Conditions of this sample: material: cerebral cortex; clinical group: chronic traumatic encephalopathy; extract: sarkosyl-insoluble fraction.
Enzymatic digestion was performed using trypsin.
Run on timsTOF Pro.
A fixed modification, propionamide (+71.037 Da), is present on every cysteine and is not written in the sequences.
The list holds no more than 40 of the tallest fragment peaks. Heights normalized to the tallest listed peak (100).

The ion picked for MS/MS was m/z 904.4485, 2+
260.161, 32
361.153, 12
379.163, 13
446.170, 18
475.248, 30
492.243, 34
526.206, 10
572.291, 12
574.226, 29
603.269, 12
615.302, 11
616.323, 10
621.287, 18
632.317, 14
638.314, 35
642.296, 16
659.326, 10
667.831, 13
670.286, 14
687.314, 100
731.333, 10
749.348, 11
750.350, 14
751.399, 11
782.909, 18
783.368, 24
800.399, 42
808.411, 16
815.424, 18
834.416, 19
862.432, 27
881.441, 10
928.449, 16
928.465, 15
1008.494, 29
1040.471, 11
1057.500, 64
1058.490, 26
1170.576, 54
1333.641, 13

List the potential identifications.
NMAEQIIQEIYSQIQ
Chance of being right: 99%

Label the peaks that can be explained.
260.161 is y2; 361.153 is internal YSQ-18; 379.163 is internal YSQ; 446.170 is b4; 475.248 is y4; 492.243 is internal IYSQ; 574.226 is b5; 621.287 is y5-17; 638.314 is y5; 670.286 is b6-17; 687.314 is b6; 751.399 is y6; 783.368 is b7-17; 800.399 is b7; 862.432 is y7-18; 928.449 is b8; 1008.494 is y8; 1040.471 is b9-17; 1057.500 is b9; 1170.576 is b10; 1333.641 is b11